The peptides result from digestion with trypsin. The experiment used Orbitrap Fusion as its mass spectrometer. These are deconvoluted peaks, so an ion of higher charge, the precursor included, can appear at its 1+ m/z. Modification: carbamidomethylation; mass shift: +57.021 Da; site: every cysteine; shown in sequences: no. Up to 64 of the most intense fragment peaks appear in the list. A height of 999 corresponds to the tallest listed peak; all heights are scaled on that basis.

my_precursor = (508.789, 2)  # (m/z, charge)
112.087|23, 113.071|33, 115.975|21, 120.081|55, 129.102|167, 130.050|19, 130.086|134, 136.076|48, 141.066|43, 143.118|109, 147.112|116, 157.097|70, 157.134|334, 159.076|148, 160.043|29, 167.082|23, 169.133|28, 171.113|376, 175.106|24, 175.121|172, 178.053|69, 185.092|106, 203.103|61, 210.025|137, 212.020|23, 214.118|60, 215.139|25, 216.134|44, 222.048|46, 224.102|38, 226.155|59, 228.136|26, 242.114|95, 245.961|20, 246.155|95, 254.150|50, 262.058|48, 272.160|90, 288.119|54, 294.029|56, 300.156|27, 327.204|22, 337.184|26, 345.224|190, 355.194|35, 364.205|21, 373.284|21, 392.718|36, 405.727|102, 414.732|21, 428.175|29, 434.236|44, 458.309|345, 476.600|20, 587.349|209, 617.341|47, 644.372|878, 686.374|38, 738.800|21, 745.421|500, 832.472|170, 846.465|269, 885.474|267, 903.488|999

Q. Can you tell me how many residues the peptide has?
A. Peptide length = 10 residues.

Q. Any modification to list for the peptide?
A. No reportable modification.

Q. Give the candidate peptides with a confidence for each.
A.
- IGTTGEIVAR	0.99

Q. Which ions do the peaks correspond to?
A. immonium R-NH3 at 112.09 | int(GT-H2O) at 141.07 | a2+ at 143.12 | int(GT) at 159.08 | b2+ at 171.11 | int(TT-CO) at 175.11 | y1+ at 175.12 | int(TT-H2O) at 185.09 | int(TT) at 203.10 | y2+ at 246.16 | b3-H2O+ at 254.15 | b3+ at 272.16 | int(TGE) at 288.12 | int(GEI) at 300.16 | y3+ at 345.22 | b4-H2O+ at 355.19 | y7-H2O++ at 364.21 | y8-H2O++ at 414.73 | y4+ at 458.31 | y5+ at 587.35 | y6+ at 644.37 | y7+ at 745.42 | y8+ at 846.47 | y9-H2O+ at 885.47 | y9+ at 903.49

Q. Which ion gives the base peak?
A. Assignment for m/z 903.488: y9+, i.e. the last 9 residues (GTTGEIVAR), charge 1+.

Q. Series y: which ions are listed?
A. y1, y2, y3, y4, y5, y6, y7, y8 and y9.

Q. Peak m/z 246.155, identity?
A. At m/z 246.155: y2+, corresponding to the last 2 residues (AR), charge 1+.

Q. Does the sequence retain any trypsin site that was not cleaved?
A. Count: 0.